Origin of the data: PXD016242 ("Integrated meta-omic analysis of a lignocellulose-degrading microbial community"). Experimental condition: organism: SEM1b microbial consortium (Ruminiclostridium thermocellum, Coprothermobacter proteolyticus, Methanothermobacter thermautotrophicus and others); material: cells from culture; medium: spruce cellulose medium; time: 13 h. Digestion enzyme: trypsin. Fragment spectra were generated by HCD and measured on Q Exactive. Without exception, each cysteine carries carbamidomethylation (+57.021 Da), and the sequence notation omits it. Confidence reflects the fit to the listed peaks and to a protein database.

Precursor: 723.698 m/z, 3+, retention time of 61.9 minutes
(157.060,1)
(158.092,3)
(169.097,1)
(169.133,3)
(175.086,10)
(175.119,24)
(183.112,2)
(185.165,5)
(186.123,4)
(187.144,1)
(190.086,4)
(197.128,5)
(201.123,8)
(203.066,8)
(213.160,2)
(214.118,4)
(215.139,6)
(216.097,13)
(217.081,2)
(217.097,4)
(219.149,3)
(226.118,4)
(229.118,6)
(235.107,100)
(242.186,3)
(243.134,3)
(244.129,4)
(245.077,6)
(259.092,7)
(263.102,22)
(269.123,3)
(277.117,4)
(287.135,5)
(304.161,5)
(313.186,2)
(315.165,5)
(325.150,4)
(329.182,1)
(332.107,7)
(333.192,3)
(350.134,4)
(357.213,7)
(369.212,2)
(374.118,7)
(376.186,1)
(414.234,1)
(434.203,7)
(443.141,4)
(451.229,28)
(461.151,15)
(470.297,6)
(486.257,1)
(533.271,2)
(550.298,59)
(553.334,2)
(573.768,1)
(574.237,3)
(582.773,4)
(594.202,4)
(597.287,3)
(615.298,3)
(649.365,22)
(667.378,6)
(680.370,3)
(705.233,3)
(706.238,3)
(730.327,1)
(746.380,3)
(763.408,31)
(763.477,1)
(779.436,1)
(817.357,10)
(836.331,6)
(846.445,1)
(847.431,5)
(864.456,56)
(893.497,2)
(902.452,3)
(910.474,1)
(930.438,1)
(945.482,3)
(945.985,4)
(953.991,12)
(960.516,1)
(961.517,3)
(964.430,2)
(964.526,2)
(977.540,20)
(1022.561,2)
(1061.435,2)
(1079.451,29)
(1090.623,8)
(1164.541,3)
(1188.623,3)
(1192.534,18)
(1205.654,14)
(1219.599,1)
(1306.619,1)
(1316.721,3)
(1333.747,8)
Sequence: DFSDEEIKDIITNVVFER
Certainty: 99%
Competing matches: none found
Modified residues: none; Molecular formula: C96H149N23O34; Calculated mass: 2168.0637 Da; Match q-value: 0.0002; Organism: Acetivibrio thermocellus; Order taken from the database: D1-F2, D4-E5, E6-I7
Labelled peaks:
m/z 175.12: y1
m/z 304.16: y2
m/z 451.23: y3
m/z 226.12: y3 2+
m/z 550.30: y4
m/z 649.37: y5
m/z 763.41: y6
m/z 864.46: y7
m/z 977.54: y8
m/z 1090.62: y9
m/z 1205.65: y10
m/z 1333.75: y11
m/z 667.38: y11 2+
m/z 910.47: y15 2+
m/z 953.99: y16 2+
m/z 263.10: b2
m/z 350.13: b3
m/z 594.20: b5
m/z 836.33: b7
m/z 964.43: b8
m/z 1079.45: b9
m/z 1192.53: b10
m/z 158.09: y1-NH3
m/z 287.14: y2-NH3
m/z 434.20: y3-NH3
m/z 533.27: y4-NH3
m/z 746.38: y6-NH3
m/z 846.45: y7-H2O
m/z 847.43: y7-NH3
m/z 960.52: y8-NH3
m/z 1188.62: y10-NH3
m/z 1316.72: y11-NH3
m/z 779.44: y13-H2O 2+
m/z 945.48: y16-NH3 2+
m/z 705.23: b6-H2O
m/z 1061.44: b9-H2O
m/z 235.11: a2
m/z 1164.54: a10
m/z 186.12: internal NV-CO
m/z 187.14: internal IT-CO
m/z 197.13: internal IT-H2O
m/z 201.12: internal DI-CO
m/z 203.07: internal SD
m/z 214.12: internal NV
m/z 215.14: internal IT
m/z 216.10: internal TN
m/z 217.08: internal DE-CO
m/z 229.12: internal DI
m/z 242.19: internal IK
m/z 243.13: internal EI
m/z 244.13: internal KD
m/z 245.08: internal DE
m/z 259.09: internal EE
m/z 277.12: internal FE
m/z 313.19: internal NVV
m/z 315.17: internal TNV
m/z 329.18: internal ITN
m/z 332.11: internal SDE
m/z 357.21: internal IKD
m/z 374.12: internal DEE
m/z 376.19: internal VFE
m/z 414.23: internal TNVV
m/z 461.15: internal SDEE
m/z 470.30: internal IKDI
m/z 486.26: internal EIKD
m/z 945.99: y16-NH3 2+ M+1